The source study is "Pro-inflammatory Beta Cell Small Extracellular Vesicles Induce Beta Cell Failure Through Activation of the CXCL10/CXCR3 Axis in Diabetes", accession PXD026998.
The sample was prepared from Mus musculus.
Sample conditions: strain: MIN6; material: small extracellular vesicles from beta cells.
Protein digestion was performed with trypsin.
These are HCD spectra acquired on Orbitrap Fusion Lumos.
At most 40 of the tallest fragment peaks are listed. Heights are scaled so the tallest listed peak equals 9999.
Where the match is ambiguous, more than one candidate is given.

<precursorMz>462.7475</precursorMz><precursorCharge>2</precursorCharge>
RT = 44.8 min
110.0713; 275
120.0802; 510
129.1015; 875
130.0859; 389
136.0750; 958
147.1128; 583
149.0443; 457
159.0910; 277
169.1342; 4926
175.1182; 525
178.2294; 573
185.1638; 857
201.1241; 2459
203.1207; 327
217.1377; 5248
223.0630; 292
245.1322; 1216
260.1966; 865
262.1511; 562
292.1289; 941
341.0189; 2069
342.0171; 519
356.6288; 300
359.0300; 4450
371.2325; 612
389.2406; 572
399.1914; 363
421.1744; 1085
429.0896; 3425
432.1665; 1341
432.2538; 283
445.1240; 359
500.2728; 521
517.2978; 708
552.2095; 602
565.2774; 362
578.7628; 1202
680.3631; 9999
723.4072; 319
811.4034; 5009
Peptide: LMYQELK
Confidence: high
Mods: none; Molecular formula: C42H69N9O12S; Theoretical neutral mass: 923.4786 Da; Share of listed intensity explained: 53%; Organism: Mus musculus
Explained peaks:
mz,ion
680.36,y(5)
217.14,a(2)
811.40,y(6)
245.13,b(2)
421.17,int(YQE)
136.08,Y immonium
292.13,int(YQ)
129.10,y(1)-H2O
260.20,y(2)
517.30,y(4)
371.23,y(3)-H2O
552.21,int(MYQE)
147.11,y(1)
389.24,y(3)
500.27,y(4)-NH3
130.09,y(1)-NH3